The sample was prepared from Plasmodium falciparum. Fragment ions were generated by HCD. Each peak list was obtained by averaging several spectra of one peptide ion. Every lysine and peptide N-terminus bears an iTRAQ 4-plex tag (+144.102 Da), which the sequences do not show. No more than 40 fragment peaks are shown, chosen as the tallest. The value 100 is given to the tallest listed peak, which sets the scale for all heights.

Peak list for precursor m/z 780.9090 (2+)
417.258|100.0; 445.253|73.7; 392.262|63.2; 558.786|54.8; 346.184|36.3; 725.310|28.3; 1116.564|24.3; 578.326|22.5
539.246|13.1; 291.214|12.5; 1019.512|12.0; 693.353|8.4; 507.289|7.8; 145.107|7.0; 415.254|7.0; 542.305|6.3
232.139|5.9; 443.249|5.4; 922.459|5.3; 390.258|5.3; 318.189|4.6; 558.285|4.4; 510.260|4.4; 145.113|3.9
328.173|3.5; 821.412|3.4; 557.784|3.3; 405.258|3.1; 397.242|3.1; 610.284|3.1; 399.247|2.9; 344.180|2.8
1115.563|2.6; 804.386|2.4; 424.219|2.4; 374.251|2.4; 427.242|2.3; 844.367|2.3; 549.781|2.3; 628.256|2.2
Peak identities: y1 +K at 291.214 | y2 +T at 392.262 | y3 +D at 507.289 | y4 +A at 578.326 | y5 +D at 693.353 | y6 +Q at 821.412 | y7 +T at 922.459 | y8 +P at 1019.512 | y8^2 at 510.260 | y9 +P at 1116.564 | y9^2 at 558.786 | b1 +S at 232.139 | b2 +N at 346.184 | b3 +V at 445.253 | b4 +P at 542.305 | y2-H2O at 374.251 | y6-NH3 at 804.386 | y9-H2O^2 at 549.781 | b2-H2O at 328.173 | b3-H2O at 427.242 | a2 at 318.189 | a3 at 417.258 | internal PPTQ at 424.219 | internal PPTQD at 539.246 | internal PPTQDA at 610.284 | internal PTQDAD at 628.256 | intact tag at 145.107
ID: SNVPPTQDADTK (prob. 99%)
Modifications: only the fixed ones; Molecular formula: C60[13C]6H109N17[15N]2O24; Matched intensity: 87%; From protein: Merozoite surface protein 2 (MSP2, P50498); Location: 161-172; Protein's organism: Plasmodium falciparum